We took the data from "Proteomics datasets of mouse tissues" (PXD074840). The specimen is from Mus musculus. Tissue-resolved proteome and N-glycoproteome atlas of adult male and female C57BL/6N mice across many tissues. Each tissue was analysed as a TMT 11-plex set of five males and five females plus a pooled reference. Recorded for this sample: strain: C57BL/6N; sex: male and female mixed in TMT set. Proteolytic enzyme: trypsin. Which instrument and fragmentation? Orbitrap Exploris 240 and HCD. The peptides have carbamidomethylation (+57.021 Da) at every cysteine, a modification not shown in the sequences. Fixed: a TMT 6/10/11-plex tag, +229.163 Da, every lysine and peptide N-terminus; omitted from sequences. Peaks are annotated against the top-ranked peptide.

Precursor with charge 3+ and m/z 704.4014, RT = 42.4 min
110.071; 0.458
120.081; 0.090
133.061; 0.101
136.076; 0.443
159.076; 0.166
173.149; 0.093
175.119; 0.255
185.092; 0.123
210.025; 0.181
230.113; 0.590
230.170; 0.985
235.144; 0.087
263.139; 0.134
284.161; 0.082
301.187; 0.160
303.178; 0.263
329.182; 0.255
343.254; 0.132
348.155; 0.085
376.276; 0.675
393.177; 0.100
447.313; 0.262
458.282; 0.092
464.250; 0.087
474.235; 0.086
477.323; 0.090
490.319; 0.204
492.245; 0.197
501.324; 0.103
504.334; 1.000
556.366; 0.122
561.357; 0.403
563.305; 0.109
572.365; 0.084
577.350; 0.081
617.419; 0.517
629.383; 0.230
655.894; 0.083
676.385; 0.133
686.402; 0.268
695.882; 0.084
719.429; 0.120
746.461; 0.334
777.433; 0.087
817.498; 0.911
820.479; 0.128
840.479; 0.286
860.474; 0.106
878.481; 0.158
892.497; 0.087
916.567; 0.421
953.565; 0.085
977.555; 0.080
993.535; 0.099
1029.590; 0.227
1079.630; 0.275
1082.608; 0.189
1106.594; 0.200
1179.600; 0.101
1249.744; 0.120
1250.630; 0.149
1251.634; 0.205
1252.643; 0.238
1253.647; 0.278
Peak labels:
* 230.17 = whole tag
* 376.28 = y1+
* 561.36 = y3+
* 840.48 = b7+
* 686.40 = b5+
* 629.38 = b4+
* 1029.59 = y8+
* 490.32 = y2+
* 1082.61 = b9+
* 501.32 = b3+
* 953.57 = b8+
Candidate sequences:
- VTAQGPGLEPSGNIANK - almost certain, 99%
PTMs: only the fixed ones
Formula: C86[13C]8H157N23[15N]2O29
Cleavages seen: 9 of 16
Observed mass: 2110.182 Da